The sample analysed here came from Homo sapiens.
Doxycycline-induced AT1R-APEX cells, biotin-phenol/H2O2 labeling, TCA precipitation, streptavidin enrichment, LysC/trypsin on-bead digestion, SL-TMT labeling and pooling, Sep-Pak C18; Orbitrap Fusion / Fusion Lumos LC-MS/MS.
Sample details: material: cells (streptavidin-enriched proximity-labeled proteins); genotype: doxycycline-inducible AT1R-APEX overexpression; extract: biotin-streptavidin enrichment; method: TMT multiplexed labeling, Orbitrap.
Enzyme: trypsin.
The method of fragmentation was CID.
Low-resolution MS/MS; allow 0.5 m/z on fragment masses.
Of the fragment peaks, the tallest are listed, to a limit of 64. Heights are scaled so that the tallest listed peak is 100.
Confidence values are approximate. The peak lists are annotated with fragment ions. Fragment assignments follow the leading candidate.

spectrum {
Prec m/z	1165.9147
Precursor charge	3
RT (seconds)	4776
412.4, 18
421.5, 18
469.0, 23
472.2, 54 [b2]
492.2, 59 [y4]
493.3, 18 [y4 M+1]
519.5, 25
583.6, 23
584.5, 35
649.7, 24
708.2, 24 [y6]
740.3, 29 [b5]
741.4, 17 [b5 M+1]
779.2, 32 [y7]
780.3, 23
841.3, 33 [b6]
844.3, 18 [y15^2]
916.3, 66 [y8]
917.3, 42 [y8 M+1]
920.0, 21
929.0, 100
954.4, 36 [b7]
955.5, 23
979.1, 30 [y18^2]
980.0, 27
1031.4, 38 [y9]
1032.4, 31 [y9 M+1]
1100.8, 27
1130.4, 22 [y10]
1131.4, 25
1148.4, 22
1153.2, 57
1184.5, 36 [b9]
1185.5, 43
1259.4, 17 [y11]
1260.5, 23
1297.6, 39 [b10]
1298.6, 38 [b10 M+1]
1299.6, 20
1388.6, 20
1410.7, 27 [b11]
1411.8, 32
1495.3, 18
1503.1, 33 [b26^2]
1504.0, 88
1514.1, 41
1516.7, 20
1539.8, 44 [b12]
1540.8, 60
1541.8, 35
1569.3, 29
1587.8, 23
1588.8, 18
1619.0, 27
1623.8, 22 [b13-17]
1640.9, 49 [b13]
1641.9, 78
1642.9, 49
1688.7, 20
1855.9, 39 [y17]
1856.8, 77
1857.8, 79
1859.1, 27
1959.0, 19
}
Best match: (tmt)-NQPGNTLTEILETPATAQQEVDHATDMVSR
Assignment confidence: confident, 99%
Calculated mass: 3494.7150 Da; Precursor mass error: +2.1 ppm; Share of listed intensity explained: 40%; Backbone bonds with an ion: 17 of 29; Protein: Ras GTPase-activating-like protein IQGAP2 (IQGAP2, Q13576); Position in protein: 1313-1342; Organism: Homo sapiens; Precursor neutral mass: 3494.722 Da